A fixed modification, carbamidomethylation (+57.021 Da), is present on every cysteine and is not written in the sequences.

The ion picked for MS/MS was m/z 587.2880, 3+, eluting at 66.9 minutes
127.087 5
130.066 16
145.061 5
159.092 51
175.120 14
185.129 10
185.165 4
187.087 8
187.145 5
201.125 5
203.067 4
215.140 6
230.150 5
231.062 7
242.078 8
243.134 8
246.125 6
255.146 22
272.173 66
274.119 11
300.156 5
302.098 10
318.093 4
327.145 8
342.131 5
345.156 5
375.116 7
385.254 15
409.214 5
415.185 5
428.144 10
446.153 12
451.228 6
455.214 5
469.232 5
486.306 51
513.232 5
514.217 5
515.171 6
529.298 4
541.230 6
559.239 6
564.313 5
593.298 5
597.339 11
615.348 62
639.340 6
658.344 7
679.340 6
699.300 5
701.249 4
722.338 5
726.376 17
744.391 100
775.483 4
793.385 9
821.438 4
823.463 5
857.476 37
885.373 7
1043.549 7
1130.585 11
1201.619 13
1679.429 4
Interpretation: GSDDAIASWLEETIPR (99%)
Modifications: none | Elemental formula: C76H118N20O28 | Theoretical neutral mass: 1758.8424 Da | Precursor error: -0.2 ppm | Bonds covered: 13 of 15 | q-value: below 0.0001 | Order not shown by the fragments: G1-S2
Ion assignments:
- y1+, 175.120
- y2+, 272.173
- y3+, 385.254
- y4+, 486.306
- y5+, 615.348
- y6+, 744.391
- y7+, 857.476
- y8+, 1043.549
- y9+, 1130.585
- y10+, 1201.619
- b2+, 145.061
- b4+, 375.116
- b5+, 446.153
- b6+, 559.239
- y2-NH3+, 255.146
- y5-H2O+, 597.339
- y6-H2O+, 726.376
- b3-H2O+, 242.078
- b5-H2O+, 428.144
- b6-H2O+, 541.230
- b8-H2O+, 699.300
- b9-H2O+, 885.373
- int(AI), 185.129
- int(TI-CO), 187.145
- int(SD), 203.067
- int(TI), 215.140
- int(DD), 231.062
- int(LE), 243.134
- int(SW-CO), 246.125
- int(SW), 274.119
- int(DAI), 300.156
- int(DDA), 302.098
- int(SDD), 318.093
- int(ASW-H2O), 327.145
- int(ASW), 345.156
- int(DDAI), 415.185
- imm W, 159.092

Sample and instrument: Biological source: Fusarium graminearum. Proteolytic enzyme: trypsin. Instrument = Q Exactive.